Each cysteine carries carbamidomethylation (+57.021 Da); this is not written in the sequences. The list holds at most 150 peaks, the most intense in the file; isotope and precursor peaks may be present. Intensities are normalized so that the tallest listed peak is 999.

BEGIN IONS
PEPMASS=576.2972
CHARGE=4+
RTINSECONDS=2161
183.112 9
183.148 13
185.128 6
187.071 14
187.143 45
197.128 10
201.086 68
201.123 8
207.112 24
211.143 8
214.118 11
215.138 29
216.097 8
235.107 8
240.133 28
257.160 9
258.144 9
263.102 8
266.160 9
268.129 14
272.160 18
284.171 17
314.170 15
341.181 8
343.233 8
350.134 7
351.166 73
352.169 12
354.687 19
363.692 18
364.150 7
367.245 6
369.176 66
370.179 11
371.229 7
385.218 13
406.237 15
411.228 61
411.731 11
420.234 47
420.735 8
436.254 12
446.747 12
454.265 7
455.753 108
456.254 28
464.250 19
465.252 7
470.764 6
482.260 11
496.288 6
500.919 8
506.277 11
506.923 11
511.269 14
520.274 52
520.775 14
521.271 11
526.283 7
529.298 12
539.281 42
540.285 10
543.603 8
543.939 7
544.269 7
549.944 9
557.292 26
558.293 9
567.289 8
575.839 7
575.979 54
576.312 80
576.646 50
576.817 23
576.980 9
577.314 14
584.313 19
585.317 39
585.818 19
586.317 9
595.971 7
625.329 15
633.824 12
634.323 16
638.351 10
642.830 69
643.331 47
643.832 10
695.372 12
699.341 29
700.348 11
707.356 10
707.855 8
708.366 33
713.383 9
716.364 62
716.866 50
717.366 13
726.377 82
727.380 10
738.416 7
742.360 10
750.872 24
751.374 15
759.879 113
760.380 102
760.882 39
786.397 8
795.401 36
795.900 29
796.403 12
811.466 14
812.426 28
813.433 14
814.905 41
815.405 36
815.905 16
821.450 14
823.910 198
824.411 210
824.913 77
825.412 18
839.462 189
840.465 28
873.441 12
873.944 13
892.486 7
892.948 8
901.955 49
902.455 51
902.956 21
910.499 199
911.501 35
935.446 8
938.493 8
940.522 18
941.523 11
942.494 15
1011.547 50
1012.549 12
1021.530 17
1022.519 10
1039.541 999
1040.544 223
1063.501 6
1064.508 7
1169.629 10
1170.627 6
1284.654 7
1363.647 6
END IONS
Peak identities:
y2: 284.171
y3: 385.218
y5: 584.313
y6: 699.341
y7: 812.426
y8: 940.522
y8^2+: 470.764
y10: 1169.629
y10^2+: 585.317
y11: 1284.654
y11^2+: 642.830
y12^2+: 716.364
y13^2+: 759.879
y13^3+: 506.923
y14^2+: 795.401
y15^2+: 823.910
y16^2+: 873.441
y17^2+: 901.955
b2: 187.071
b6: 557.292
b8: 713.383
y2-H2O: 266.160
y5-NH3: 567.289
y9-NH3^2+: 526.283
y11-H2O^2+: 633.824
y11-NH3^2+: 634.323
y12-H2O^2+: 707.356
y13-H2O^2+: 750.872
y14-H2O^2+: 786.397
y15-H2O^2+: 814.905
y17-H2O^2+: 892.948
b3-H2O: 268.129
b4-H2O: 369.176
b5-H2O: 482.260
b6-H2O: 539.281
b7-H2O: 638.351
b8-H2O: 695.372
a3: 258.144
a6: 529.298
int(GVG): 214.118
int(GAS): 216.097
int(TLG): 272.160
int(SFD): 350.134
int(FDT): 364.150
int(GVTL): 371.229
b4-H2O iso1: 370.179
b6-H2O iso1: 540.285
b6 iso1: 558.293
y10^2+ iso1: 585.818
y10^2+ iso2: 586.317
y11^2+ iso1: 643.331
y11^2+ iso2: 643.832
y6 iso1: 700.348
y12-H2O^2+ iso1: 707.855
y12^2+ iso1: 716.866
y12^2+ iso2: 717.366
y13-H2O^2+ iso1: 751.374
y13^2+ iso1: 760.380
y13^2+ iso2: 760.882
y14^2+ iso1: 795.900
y14^2+ iso2: 796.403
y7 iso1: 813.433
y15-H2O^2+ iso1: 815.405
y15-H2O^2+ iso2: 815.905
y15^2+ iso1: 824.411
y15^2+ iso2: 824.913
y15^2+ iso3: 825.412
y16^2+ iso1: 873.944
y17^2+ iso1: 902.455
y17^2+ iso2: 902.956
y8 iso1: 941.523
y10 iso1: 1170.627
Proposed peptide: EGVTLGVGASFDTQKLDQATHK
Posterior probability: 99%
Molecular formula: C99H160N28O35
Calculated mass: 2301.1601 Da
Error: -0.2 ppm
Matched intensity: 39%
Bond coverage: 15 of 21
Taxon: Chaetomium thermophilum
Order taken from the database: E1-G2, V3-L5, T13-Q14, Q18-A19, H21-K22

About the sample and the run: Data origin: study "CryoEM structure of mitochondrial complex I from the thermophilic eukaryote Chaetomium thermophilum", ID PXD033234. Sampled organism(s): Thermochaetoides thermophila. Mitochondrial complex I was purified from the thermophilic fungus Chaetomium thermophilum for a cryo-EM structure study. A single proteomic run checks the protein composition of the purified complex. The sample: material: purified mitochondrial complex I. Digestion was done with trypsin. The mass spectrometer used was Orbitrap Fusion Lumos, with HCD as the fragmentation method.